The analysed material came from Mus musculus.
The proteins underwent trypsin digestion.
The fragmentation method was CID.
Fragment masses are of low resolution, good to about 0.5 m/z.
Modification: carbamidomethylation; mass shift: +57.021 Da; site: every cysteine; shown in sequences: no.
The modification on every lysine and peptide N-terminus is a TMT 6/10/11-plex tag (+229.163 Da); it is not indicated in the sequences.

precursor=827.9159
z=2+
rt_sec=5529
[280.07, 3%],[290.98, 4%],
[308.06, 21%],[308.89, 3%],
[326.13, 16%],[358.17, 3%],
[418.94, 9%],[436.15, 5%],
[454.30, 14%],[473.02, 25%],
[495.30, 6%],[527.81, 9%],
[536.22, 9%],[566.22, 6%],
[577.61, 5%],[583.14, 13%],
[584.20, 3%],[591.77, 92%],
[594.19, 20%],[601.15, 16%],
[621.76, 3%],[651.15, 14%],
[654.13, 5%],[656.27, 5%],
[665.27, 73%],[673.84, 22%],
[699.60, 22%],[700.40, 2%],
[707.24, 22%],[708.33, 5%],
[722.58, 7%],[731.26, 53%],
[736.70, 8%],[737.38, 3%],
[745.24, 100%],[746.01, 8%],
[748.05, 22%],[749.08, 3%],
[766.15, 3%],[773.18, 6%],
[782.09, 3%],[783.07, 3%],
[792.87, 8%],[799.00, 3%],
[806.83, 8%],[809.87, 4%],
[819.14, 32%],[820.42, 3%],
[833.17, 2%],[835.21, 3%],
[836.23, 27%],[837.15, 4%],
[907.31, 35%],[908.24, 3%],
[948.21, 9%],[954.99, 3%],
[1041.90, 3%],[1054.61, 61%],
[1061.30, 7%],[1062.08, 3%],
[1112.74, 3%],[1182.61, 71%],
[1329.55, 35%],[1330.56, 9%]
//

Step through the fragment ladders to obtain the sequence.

Converting the precursor at m/z 827.9159 (2+) to neutral mass gives 1653.817 Da.

Reading from the C-terminal end, the y series starts at water plus a proton (19.018):
y2 326.13: +307.11 = a gap that may be C(+57.02) + F, or C(+57.02) + M(+15.99) (this step gives no order)
y3 473.02: +146.89 = F
y4 601.15: +128.13 = Q
y5 748.05: +146.90 = F
y7 948.21: +200.16 = a gap that may be A + E, or L/I + S, or T + V (this step gives no order)
y8 1061.30: +113.09 = L/I
Last y ion to MH+: 593.52 = a stretch of undetermined residues

Starting from a proton (1.007), the b series reads from the N-terminus:
b1 358.17: +357.16 = Q with the terminal +229.16
b2 495.30: +137.13 = H
b3 594.19: +98.89 = V
b4 707.24: +113.05 = L/I
b5 836.23: +128.99 = E
b6 907.31: +71.08 = A
b7 1054.61: +147.30 = F
b8 1182.61: +128.00 = Q
b9 1329.55: +146.94 = F
Final b -> MH+ less water: 307.26 = a gap that may be C(+57.02) + F, or C(+57.02) + M(+15.99) (this step gives no order)

What the steps support is QHVLEAFQF[307.11 Da]; they leave the rest open. L = Leu or Ile.

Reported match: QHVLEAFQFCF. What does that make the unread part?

307.11 Da is C(cam)F, whose residues add up to 307.099.
Total: 1653.818 Da calculated, 1653.817 Da from the precursor.

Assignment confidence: 0.99
Fragment assignments:
y2	326.13
y3	473.02
y4	601.15
y5	748.05
y7	948.21
y8	1061.30
b1	358.17
b2	495.30
b3	594.19
b4	707.24
b5	836.23
b6	907.31
b6²⁺	454.30
b7	1054.61
b7²⁺	527.81
b8	1182.61
b8²⁺	591.77
b9	1329.55
b9²⁺	665.27
b10²⁺	745.24
y2-H2O	308.06
y4-H2O	583.14
a3	566.22
b4 iso1	708.33
y5 iso1	749.08
b5 iso1	837.15
b6 iso1	908.24
b9 iso1	1330.56